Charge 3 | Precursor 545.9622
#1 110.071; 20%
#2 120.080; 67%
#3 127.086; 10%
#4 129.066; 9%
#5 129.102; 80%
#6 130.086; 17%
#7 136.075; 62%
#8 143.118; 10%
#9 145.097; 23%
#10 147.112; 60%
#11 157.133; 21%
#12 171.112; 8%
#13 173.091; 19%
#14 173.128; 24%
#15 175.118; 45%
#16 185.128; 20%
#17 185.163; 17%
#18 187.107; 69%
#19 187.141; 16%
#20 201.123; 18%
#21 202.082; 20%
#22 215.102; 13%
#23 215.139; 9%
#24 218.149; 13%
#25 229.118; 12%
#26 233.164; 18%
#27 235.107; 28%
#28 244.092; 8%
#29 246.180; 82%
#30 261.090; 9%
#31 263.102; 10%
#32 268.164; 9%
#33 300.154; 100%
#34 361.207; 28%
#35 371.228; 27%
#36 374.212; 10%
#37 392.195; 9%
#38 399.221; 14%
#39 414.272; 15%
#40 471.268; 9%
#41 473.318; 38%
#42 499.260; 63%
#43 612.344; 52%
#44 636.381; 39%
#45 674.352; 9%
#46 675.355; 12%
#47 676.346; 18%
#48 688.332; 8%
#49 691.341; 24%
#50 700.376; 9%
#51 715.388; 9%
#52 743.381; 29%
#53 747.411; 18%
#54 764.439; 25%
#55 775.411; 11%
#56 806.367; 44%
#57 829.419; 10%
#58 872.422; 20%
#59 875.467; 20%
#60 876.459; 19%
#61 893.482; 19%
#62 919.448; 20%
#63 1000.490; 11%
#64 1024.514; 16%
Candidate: RVNEIMEQYGLKR
Estimated probability: 99%
Also possible: -
PTMs: none
Calculated monoisotopic mass: 1634.8563 Da
Mass error: +5.2 ppm
Neutral mass: 1634.865 Da
Residues whose order the peaks leave open: R1-E4, G10-K12
Fragment annotation: b2-NH3^2 at 120.080; b4 at 499.260; Imm-Y at 136.075; b5 at 612.344; y1 at 175.118; y5 at 636.381; y4 at 473.318; b6 at 743.381; y6 at 764.439; y7-H2O at 875.467; b7 at 872.422; y7-NH3 at 876.459; y7 at 893.482; y6-NH3 at 747.411; y8 at 1024.514; b8 at 1000.490; y6-NH3^2 at 374.212; a4 at 471.268; a6 at 715.388

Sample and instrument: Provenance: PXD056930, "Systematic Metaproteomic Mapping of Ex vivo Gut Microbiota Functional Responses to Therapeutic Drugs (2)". The sample: organism: human gut metagenome; material: feces (ex vivo cultured gut microbiota). Cleavage enzyme: trypsin. Instrument: Orbitrap Exploris 480, HCD.